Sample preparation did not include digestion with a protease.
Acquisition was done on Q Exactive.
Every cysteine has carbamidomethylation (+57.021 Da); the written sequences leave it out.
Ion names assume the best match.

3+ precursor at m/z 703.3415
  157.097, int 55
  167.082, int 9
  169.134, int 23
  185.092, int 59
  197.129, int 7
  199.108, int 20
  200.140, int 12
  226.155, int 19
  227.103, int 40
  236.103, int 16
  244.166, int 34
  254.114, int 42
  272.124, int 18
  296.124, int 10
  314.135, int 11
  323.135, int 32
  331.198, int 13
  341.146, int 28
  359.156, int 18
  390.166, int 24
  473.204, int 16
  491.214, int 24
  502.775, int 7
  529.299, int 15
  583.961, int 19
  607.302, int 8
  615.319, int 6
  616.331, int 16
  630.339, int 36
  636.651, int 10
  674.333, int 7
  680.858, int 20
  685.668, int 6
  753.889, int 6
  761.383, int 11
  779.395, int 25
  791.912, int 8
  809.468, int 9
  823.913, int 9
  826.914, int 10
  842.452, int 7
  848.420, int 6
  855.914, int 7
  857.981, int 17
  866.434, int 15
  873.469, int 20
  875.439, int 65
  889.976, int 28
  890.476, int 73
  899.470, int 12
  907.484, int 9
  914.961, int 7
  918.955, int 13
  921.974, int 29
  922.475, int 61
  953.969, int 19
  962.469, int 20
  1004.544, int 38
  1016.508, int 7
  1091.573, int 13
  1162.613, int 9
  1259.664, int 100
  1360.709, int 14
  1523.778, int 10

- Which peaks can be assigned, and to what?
  a2	157.097
b2-H2O	167.082
b2	185.092
int(TP)	199.108
y2-H2O	226.155
int(PE)	227.103
y2	244.166
b3-H2O	254.114
b3	272.124
int(SPE-H2O)	296.124
int(SPE)	314.135
y3	331.198
b4-H2O	341.146
b4	359.156
int(PEY)	390.166
int(PEYT)	491.214
y9(2+)	502.775
y5	529.299
y6	616.331
y12(2+)	630.339
y19(3+)	674.333
y13(2+)	680.858
y7-H2O	761.383
y7	779.395
y15(2+)	826.914
y16-H2O(2+)	866.434
y16(2+)	875.439
y8	907.484
y17(2+)	918.955
y18(2+)	962.469
y9	1004.544
y10	1091.573
y11	1162.613
y12	1259.664
y13	1360.709
y14	1523.778

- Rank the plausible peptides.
  * SPSSPEYTPASPKYSPTSPK - probable